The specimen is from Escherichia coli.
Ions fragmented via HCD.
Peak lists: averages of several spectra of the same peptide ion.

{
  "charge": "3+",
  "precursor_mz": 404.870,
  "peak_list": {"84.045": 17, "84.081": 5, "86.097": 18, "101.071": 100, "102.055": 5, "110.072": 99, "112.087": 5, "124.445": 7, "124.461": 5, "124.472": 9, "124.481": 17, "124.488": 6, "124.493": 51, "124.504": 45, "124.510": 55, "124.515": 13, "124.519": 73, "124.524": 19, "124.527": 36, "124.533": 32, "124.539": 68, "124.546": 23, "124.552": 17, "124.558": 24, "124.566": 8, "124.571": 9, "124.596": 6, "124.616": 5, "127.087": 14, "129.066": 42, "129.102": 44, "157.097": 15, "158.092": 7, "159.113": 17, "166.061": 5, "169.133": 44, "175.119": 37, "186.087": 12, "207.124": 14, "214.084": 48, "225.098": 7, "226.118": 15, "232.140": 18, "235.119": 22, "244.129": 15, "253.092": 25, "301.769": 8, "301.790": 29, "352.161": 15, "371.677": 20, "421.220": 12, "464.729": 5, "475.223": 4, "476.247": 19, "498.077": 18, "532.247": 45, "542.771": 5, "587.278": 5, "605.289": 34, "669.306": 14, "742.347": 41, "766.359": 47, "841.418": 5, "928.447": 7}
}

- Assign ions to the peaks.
  immonium E-H2O at 84.045, a2 at 101.071, immonium E at 102.055, immonium H at 110.072, immonium R-NH3 at 112.087, b2 at 129.066, a3 at 158.092, y1 at 175.119, b3 at 186.087, int(GVS-H2O) at 226.118, int(GVS) at 244.129, y6^2 at 371.677, y8^2 at 464.729, y4 at 476.247, y10^2 at 542.771, y5-H2O at 587.278, y5 at 605.289, y6 at 742.347, y7 at 841.418, y8 at 928.447

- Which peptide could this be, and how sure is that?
  GAGVSVHETAER, probability 99%

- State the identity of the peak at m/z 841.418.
  Assignment for m/z 841.418: y7, i.e. the last 7 residues (VHETAER), charge 1+.

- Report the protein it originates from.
  CRISPR system Cascade subunit CasA (casA, Q46901), residues 410 to 421.

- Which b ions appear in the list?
  b2 and b3.